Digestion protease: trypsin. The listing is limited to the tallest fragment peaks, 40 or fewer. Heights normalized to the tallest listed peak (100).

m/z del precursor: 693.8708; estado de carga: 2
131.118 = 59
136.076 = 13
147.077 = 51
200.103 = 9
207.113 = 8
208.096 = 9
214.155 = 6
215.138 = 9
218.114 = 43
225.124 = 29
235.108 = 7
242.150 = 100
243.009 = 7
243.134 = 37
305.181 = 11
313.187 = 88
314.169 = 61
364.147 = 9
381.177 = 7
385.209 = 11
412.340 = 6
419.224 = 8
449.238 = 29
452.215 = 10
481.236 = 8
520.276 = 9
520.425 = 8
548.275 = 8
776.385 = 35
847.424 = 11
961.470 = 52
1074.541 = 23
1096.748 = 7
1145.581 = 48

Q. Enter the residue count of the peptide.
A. 13 amino acid residues.

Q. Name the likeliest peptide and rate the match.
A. IQALNATQQNSAK (very strong)

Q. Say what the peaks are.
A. y3 +SAK at 305.18, y4 +N at 419.22, y7 +TQQ at 776.39, y8 +A at 847.42, y9 +N at 961.47, y9++ at 481.24, y10 +L at 1074.54, y11 +A at 1145.58, b2 +IQ at 242.15, b3 +A at 313.19, b2-NH3 at 225.12, a2 at 214.16, int. QA at 200.10